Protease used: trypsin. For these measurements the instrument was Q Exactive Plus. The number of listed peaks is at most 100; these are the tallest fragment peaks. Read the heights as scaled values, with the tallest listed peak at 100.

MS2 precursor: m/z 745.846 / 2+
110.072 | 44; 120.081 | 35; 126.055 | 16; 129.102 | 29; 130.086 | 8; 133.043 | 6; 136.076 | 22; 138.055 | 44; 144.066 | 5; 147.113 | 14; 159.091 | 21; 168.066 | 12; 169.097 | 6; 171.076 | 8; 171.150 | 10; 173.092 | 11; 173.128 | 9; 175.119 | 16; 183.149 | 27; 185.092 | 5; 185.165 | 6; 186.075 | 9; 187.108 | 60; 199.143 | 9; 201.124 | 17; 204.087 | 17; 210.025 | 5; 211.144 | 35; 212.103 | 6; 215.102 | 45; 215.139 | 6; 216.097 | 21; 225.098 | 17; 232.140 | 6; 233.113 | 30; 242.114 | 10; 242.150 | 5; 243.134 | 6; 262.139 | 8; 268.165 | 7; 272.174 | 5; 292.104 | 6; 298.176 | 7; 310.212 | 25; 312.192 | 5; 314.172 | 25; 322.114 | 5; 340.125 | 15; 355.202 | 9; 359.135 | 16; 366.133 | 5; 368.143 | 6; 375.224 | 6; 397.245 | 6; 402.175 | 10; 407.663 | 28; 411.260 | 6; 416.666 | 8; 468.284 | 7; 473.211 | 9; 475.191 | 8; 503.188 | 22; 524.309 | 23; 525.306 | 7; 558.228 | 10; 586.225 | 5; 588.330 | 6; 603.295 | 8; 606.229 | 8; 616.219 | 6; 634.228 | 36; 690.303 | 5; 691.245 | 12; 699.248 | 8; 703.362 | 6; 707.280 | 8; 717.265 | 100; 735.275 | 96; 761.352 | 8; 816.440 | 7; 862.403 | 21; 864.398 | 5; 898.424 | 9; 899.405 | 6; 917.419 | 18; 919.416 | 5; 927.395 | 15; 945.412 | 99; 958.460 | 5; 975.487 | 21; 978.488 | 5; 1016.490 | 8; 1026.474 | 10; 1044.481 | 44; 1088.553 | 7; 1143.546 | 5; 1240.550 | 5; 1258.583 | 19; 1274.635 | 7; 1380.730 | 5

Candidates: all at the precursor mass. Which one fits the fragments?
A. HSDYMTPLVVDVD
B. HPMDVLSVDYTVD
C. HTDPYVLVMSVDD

(A)
b and y ions matched: 13 for A, 2 for B and 1 for C.

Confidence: confident
Peak identities: {"imm(H)": 110.072, "imm(Y)": 136.076, "internal-VV-CO": 171.150, "internal-PL-CO": 183.149, "internal-VV": 199.143, "internal-PL": 211.144, "y2-H2O": 215.102, "b2": 225.098, "y2": 233.113, "internal-PLV": 310.212, "internal-TPL": 312.192, "internal-VVD": 314.172, "b3-H2O": 322.114, "b3": 340.125, "b6-H2O²⁺": 359.135, "b6²⁺": 368.143, "b7-H2O²⁺": 407.663, "internal-TPLV": 411.260, "b7²⁺": 416.666, "b8²⁺": 473.211, "a4": 475.191, "b4": 503.188, "internal-PLVVD": 524.309, "b5-H2O": 616.219, "b5": 634.228, "a6": 707.280, "b6-H2O": 717.265, "b6": 735.275, "a8": 917.419, "b8-H2O": 927.395, "b8": 945.412, "a9": 1016.490, "b9-H2O": 1026.474, "b9": 1044.481, "b10": 1143.546, "b11": 1258.583}